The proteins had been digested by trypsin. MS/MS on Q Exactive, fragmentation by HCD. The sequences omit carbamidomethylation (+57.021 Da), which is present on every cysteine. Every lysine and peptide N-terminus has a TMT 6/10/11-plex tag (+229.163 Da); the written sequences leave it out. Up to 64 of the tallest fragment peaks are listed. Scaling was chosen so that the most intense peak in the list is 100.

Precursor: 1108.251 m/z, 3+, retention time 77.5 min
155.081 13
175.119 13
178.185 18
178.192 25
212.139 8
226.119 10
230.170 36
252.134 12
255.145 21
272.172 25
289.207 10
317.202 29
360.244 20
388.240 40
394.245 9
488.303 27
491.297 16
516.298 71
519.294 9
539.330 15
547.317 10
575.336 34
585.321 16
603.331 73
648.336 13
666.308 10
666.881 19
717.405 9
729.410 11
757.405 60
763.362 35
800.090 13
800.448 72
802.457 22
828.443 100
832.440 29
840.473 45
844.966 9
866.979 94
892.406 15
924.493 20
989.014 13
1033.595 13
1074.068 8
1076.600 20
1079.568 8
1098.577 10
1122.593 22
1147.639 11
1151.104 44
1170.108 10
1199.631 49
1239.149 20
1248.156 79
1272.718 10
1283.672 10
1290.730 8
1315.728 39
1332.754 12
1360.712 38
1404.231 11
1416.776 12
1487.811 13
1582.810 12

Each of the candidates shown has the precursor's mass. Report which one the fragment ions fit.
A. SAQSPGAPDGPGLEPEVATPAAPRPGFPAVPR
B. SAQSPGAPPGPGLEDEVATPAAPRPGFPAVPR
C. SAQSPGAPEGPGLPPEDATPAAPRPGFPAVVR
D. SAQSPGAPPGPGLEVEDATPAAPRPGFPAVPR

B, SAQSPGAPPGPGLEDEVATPAAPRPGFPAVPR. Matched ions (b and y): 21 for A, 27 for B, 13 for C and 25 for D.

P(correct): 99%
Peak annotations: 155.081: internal-PG, 175.119: y1, 226.119: internal-PGA, 230.170: intact tag, 252.134: internal-PPG, 255.145: y2-NH3, 272.172: y2, 289.207: a1, 317.202: b1, 360.244: a2, 388.240: b2, 488.303: a3, 516.298: b3, 519.294: internal-PPGPGL, 539.330: y5, 547.317: y10 2+, 575.336: a4, 585.321: b4-H2O, 603.331: b4, 666.881: y13 2+, 717.405: y14 2+, 729.410: a6, 757.405: b6, 800.448: a7, 802.457: y16 2+, 828.443: b7, 840.473: y8, 866.979: y17 2+, 924.493: y18 2+, 989.014: y19 2+, 1074.068: y21 2+, 1076.600: y10-NH3, 1079.568: b10, 1122.593: y22 2+, 1147.639: y11-NH3, 1151.104: y23 2+, 1199.631: y24 2+, 1239.149: y25-H2O 2+, 1248.156: y25 2+, 1283.672: y26 2+, 1315.728: y13-NH3, 1332.754: y13, 1360.712: y28 2+, 1404.231: y29 2+, 1416.776: y14-NH3, 1487.811: y15-NH3